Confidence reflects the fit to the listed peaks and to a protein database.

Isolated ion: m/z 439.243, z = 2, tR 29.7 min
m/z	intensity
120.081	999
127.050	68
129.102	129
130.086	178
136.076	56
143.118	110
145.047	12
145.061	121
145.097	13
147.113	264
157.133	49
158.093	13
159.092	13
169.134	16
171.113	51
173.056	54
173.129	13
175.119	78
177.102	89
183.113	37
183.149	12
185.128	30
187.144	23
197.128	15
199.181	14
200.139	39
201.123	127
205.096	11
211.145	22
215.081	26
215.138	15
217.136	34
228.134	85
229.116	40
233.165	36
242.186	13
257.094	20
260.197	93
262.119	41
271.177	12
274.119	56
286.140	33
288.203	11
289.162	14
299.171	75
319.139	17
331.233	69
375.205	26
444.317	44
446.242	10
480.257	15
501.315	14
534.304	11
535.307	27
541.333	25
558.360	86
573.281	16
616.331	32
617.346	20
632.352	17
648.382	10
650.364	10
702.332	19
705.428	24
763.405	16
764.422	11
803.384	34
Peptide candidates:
1. DGFNLAIK 99%
Elemental formula: C40H64N10O12 | Residues the ladder does not order: D1-G2
Annotation: 147.113: y1; 260.197: y2; 331.233: y3; 444.317: y4; 558.360: y5; 705.428: y6; 173.056: b2; 129.102: y1-H2O; 130.086: y1-NH3; 242.186: y2-H2O; 541.333: y5-NH3; 145.061: a2; 157.133: internal LA-CO; 177.102: internal GF-CO; 185.128: internal LA; 200.139: internal NL-CO; 205.096: internal GF; 228.134: internal NL; 262.119: internal FN; 299.171: internal NLA; 319.139: internal GFN; 375.205: internal FNL; 446.242: internal FNLA; 120.081: imm F

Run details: Enzyme used for proteolysis: trypsin. Note that the data were acquired on Q Exactive HF with HCD fragmentation.